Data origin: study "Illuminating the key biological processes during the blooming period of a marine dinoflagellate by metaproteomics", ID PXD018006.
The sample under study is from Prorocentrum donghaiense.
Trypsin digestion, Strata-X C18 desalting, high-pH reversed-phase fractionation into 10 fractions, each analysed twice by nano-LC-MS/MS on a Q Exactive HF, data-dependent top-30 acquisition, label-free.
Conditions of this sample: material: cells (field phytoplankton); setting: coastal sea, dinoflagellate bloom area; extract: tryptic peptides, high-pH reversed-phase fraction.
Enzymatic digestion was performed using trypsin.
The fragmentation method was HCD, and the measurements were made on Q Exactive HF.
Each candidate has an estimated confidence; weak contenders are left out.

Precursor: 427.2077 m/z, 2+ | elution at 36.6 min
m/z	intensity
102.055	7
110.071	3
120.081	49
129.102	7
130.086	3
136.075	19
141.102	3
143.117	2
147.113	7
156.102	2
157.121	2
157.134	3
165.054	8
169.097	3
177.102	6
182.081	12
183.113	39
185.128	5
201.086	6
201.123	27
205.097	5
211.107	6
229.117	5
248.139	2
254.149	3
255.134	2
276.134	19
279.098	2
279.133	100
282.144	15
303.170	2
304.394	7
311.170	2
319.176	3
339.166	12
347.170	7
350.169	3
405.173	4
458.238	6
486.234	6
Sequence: EVAGFAPY, high, 95%
Modified residues: none; Monoisotopic mass: 852.4018 Da; Mass error: -1.1 ppm; Matched intensity: 71%; Bond coverage: 4 of 7
Fragment ions:
182.081: y1
279.133: y2
350.169: y3
229.117: b2
211.107: b2-18
282.144: b3-18
339.166: b4-18
486.234: b5-18
102.055: a1
201.123: a2
141.102: int(AP-28)
169.097: int(AP)
177.102: int(GF-28)
205.097: int(GF)
276.134: int(AGF)
347.170: int(AGFA)
120.081: immonium F
136.075: immonium Y